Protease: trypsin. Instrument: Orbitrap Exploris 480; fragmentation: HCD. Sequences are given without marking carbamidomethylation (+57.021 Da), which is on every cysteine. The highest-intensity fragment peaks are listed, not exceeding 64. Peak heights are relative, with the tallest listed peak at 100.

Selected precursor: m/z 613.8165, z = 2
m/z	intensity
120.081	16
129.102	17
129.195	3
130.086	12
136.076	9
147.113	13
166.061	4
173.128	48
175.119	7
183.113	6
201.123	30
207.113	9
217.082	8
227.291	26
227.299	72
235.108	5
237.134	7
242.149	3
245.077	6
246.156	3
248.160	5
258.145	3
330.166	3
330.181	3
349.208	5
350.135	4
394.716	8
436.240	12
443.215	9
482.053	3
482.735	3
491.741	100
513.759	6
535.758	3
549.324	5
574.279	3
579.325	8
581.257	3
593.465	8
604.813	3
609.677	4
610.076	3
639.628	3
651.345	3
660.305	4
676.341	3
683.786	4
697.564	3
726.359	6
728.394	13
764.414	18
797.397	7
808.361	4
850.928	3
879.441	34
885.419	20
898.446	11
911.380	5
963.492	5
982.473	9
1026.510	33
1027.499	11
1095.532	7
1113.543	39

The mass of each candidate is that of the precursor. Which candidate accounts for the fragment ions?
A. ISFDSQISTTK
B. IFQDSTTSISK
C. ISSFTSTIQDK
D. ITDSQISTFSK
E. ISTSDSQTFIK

Answer: A
The b and y ions that match come to 11 for A, 2 for B, 5 for C, 3 for D and 5 for E.

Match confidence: high, 99%
Identified fragments:
ion	m/z
imm F	120.08
y1-H2O	129.10
y1-NH3	130.09
y1	147.11
a2	173.13
b2-H2O	183.11
b2	201.12
y2	248.16
b3-H2O	330.18
y3	349.21
internal SFD	350.14
y4	436.24
y9++	513.76
y5	549.32
p-H2O++	604.81
b6-H2O	660.31
y7	764.41
y8	879.44
y9	1026.51
y10-H2O	1095.53
y10	1113.54